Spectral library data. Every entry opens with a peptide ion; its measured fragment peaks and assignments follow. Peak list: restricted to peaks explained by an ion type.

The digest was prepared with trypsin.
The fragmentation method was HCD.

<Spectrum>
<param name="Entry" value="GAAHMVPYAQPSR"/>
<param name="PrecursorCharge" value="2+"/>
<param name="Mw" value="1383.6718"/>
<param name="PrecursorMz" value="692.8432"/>
<x>110.072 136.076 175.120 200.105 309.168 337.162 359.205 440.213 468.204 539.279 567.274 593.299 818.419 917.491 1048.528</x>
<i>699 206 439 67 199 273 64 113 261 85 180 65 1000 342 353</i>
<ann>"imm H" "imm Y" "y1" "b3" "a4" "b4" "y3" "a5" "b5" "a6" "b6" "y10^2" "y7" "y8" "y9"</ann>
</Spectrum>
Assignment confidence: 99%

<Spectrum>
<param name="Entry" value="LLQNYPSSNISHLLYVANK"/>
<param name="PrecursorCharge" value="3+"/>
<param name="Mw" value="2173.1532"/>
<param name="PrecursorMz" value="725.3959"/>
<x>110.072 129.103 130.087 136.076 147.113 199.181 227.177 261.158 332.195 594.329 723.393 771.921 1044.591 1112.577 1113.586 1542.838</x>
<i>1000 999 268 761 417 519 168 244 215 181 196 329 184 114 124 104</i>
<ann>"imm H" "y1-H2O" "y1-NH3" "imm Y" "y1" "a2" "b2" "y2" "y3" "y5" "y13^2" "y14^2" "y9" "b10-H2O" "b10-H2O M+1" "y14"</ann>
</Spectrum>
Assignment confidence: 90%